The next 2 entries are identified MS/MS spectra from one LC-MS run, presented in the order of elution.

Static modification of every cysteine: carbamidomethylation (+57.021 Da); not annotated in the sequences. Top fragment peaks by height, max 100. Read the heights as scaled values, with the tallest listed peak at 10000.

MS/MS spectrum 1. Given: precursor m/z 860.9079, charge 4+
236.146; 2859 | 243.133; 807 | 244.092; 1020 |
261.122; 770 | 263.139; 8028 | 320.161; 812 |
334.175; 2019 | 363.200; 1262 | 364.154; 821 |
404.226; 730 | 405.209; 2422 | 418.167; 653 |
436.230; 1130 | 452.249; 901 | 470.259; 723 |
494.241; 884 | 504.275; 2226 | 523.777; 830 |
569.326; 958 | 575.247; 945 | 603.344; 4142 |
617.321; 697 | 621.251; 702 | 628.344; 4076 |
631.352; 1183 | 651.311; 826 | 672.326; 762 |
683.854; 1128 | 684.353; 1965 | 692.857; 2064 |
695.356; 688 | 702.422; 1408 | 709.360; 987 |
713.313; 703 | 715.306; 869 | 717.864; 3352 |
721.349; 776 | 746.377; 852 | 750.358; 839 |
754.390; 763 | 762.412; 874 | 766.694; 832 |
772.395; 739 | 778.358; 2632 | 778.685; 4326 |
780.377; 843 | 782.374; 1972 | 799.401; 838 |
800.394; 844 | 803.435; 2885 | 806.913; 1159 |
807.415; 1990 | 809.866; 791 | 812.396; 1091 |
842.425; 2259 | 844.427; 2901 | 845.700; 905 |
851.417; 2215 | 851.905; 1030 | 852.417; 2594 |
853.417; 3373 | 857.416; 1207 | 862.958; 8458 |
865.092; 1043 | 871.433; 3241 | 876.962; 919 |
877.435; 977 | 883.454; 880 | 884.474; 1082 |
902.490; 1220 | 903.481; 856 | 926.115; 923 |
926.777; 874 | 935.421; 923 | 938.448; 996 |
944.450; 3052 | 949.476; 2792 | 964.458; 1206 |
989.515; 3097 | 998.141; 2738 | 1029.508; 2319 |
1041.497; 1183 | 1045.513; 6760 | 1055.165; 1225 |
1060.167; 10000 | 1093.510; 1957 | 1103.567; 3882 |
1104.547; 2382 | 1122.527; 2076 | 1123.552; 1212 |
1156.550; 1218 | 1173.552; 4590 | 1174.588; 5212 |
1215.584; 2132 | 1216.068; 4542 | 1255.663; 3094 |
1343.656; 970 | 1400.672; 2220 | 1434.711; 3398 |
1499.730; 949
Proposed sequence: YVGETDFAKGEWCGVELDEPLGKNDGAVAGTR
Match confidence: firm, 99%
Modifications: only the fixed ones; Theoretical neutral mass: 3439.5990 Da; Error: +1.0 ppm
Matched peaks: y30+++ at 1060.167, b2 at 263.139, y13++ at 628.344, y24+++ at 853.417, y17++ at 871.433, y13 at 1255.663, y19++ at 949.476, y28+++ at 998.141, y20++ at 1029.508, y9-H2O at 842.425, y23++ at 1215.584, y21++ at 1122.527, y14++ at 692.857, y16++ isotope at 807.415, y14-NH3++ at 684.353, y27+++ at 964.458, y7 at 631.352, y16++ at 806.913, y14-H2O++ at 683.854, int(DGA) at 244.092, y15 at 1499.730, y26+++ at 926.115, y8 at 746.377, b3 at 320.161, y4 at 404.226

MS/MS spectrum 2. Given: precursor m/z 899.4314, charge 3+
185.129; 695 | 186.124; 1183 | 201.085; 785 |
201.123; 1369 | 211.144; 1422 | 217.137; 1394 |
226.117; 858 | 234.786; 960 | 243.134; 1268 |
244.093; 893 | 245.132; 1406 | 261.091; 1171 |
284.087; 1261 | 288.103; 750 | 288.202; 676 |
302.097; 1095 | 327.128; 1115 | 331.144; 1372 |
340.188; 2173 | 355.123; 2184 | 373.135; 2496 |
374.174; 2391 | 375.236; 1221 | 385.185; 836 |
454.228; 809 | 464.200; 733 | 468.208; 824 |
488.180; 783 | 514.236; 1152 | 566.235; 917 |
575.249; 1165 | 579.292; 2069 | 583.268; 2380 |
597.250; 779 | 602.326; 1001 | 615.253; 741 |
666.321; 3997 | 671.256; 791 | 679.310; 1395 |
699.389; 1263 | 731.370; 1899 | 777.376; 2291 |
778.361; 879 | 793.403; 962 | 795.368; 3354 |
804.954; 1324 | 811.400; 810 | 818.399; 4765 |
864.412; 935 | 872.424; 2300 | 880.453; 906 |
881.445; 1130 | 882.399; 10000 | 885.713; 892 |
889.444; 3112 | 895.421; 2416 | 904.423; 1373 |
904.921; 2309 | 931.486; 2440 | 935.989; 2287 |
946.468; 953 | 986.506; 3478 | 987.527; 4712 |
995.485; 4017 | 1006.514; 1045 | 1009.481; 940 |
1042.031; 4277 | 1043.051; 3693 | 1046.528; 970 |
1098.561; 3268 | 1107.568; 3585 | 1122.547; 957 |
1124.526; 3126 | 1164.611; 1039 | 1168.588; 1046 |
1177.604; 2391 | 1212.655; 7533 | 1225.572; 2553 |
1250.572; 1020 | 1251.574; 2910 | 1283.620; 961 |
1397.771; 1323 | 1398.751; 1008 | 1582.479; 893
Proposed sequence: IMEFSAPLPLENETEISESGM(ox)TVR
Match confidence: firm, 99%
Modifications: oxidation on M21; Theoretical neutral mass: 2695.2721 Da; Error: +0.1 ppm; Protein's organism: Homo sapiens
Matched peaks: y8 at 882.399, y8-CH4SO at 818.399, y9 at 995.485, y6 at 666.321, b9 at 986.506, y7 at 795.368, y10 at 1124.526, b8 at 889.444, y11 at 1225.572, int(ENE) at 373.135, y9-CH4SO at 931.486, y16-H2O++ at 895.421, b3 at 374.174, int(PLENE) at 583.268, y16++ isotope at 904.921, y16-CH4SO++ at 872.424, int(ENE-H2O) at 355.123, int(PLE) at 340.188, y5 at 579.292, y7-CH4SO at 731.370, b2 at 245.132, b6 at 679.310, a2 at 217.137, y16++ at 904.423, y3 at 375.236, y6-CH4SO at 602.326, int(PLEN) at 454.228

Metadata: Species listed for the study: Homo sapiens and Mus musculus. The study maps the composition of the excitatory synapse by proteomics of postsynaptic density (PSD) preparations from human iPSC-derived induced neurons and third-trimester fetal human cortex. It also maps the interactors of the neurodevelopmental disorder proteins CUL3 and DDX3X by immunoprecipitation from adult mouse cortex, with IgG as control. Digestion protease: trypsin. MS/MS on Q Exactive, fragmentation by HCD.